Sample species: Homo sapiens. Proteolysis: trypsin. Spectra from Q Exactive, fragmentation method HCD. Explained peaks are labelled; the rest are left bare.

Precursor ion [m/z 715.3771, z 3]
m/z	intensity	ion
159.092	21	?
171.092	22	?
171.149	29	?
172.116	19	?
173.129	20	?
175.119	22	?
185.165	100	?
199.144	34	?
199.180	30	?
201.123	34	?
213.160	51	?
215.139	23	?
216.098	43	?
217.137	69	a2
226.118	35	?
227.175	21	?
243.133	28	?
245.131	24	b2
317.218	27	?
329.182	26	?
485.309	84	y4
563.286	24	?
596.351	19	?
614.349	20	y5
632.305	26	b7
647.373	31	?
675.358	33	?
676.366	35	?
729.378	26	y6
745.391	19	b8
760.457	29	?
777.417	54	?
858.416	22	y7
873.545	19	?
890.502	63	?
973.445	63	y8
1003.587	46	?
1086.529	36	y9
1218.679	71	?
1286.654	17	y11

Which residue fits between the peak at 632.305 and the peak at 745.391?
Gap of 113.086 observed, consistent with residue mass 113.084 for leucine or isoleucine (L/I).

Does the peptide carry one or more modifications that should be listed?
None.

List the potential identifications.
MITSAAGIISLLDEDEPQLK (high)

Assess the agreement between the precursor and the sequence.
The calculated value is m/z 715.3767, and the resulting error is +0.6 ppm.

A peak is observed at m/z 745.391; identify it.
That's b8 at m/z 745.391, in other words the first 8 residues (MITSAAGI), charge 1+.

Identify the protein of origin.
26S proteasome non-ATPase regulatory subunit 1 (PSMD1, Q99460), residues 1 to 20.